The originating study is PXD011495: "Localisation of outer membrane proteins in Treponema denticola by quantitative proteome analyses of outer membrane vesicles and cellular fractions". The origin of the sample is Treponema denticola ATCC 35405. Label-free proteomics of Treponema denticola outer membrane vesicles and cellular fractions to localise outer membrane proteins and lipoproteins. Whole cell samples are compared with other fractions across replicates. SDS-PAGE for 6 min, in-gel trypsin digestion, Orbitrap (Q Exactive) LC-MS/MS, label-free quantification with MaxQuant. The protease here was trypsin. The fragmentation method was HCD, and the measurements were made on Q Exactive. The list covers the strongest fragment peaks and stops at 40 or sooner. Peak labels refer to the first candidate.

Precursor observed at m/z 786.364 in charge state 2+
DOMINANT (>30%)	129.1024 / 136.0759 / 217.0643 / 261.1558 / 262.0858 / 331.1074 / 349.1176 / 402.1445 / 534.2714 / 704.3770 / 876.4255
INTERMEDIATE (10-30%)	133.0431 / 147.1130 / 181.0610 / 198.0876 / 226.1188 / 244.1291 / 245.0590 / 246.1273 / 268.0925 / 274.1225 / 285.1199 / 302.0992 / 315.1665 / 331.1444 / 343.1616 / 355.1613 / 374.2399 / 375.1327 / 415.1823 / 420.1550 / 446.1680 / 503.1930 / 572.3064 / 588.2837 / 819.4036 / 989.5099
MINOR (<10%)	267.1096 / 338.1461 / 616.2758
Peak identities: 147.11: y1; 261.16: y2; 374.24: y3; 534.27: y4; 704.38: y6; 819.40: y7; 876.43: y8; 989.51: y9; 262.09: b2; 349.12: b3; 420.16: b4; 129.10: y1-H2O; 244.13: y2-NH3; 198.09: b2-CH4SO; 245.06: b2-NH3; 285.12: b3-CH4SO; 331.11: b3-H2O; 402.14: b4-H2O; 246.13: internal IC[+57.0215]-CO; 274.12: internal IC[+57.0215]; 331.14: internal GIC[+57.0215]; 343.16: internal IGN[+0.9840]G; 446.17: internal N[+0.9840]GIC[+57.0215]; 133.04: C(cam) immonium; 136.08: Y immonium
Putative peptide: M[+15.9949]NSAYIGN[+0.9840]GIC[+57.0215]INK
Conf.: 0.99
Runners-up: none
Modifications: oxidation on M1, deamidation on N8 and carbamidomethylation on C11; Chemical formula: C65H106N18O23S2; Theoretical neutral mass: 1570.7120 Da; Cleavages seen: 11 of 13; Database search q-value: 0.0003; Measured neutral mass: 1570.713 Da; Residues whose order the peaks leave open: M1-N2, G9-I10